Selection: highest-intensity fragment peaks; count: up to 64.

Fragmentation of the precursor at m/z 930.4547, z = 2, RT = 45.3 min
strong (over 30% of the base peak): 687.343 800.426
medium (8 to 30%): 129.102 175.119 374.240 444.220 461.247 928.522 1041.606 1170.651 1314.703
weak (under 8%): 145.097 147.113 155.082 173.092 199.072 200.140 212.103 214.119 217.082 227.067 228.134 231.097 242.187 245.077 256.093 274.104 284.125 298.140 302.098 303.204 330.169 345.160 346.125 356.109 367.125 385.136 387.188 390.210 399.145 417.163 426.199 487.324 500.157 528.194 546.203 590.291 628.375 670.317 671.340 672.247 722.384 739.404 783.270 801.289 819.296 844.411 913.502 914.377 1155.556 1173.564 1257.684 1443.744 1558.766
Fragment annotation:
a2	145.097
b2-H2O	155.082
b2	173.092
y1	175.119
internal SE-H2O	199.072
internal SE	217.082
internal ED-H2O	227.067
internal TE	231.097
internal LK	242.187
internal ED	245.077
internal EGS-H2O	256.093
internal EGS	274.104
b3-H2O	284.125
internal PEA	298.140
internal DEG	302.098
internal SEL	330.169
internal TED	346.125
internal GSEL	387.188
y3	390.210
b4	417.163
y4-NH3	444.220
y4	461.247
b5-H2O	528.194
b5	546.203
y5	590.291
y6-NH3	670.317
b7-H2O	672.247
y6	687.343
y7	800.426
b8-H2O	801.289
b8	819.296
y15++	844.411
b9-H2O	914.377
y8	928.522
y9	1041.606
b11-H2O	1155.556
y10	1170.651
b11	1173.564
y11	1257.684
y12	1314.703
y13	1443.744
y14	1558.766
Best hit: ATEDEGSELKIPEATNR - high
Mods: none
Elemental formula: C76H126N22O32
Theoretical neutral mass: 1858.8908 Da
Matched intensity: 81%
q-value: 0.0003

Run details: Peptides were produced with trypsin as the protease. Spectra were recorded on Q Exactive using HCD fragmentation.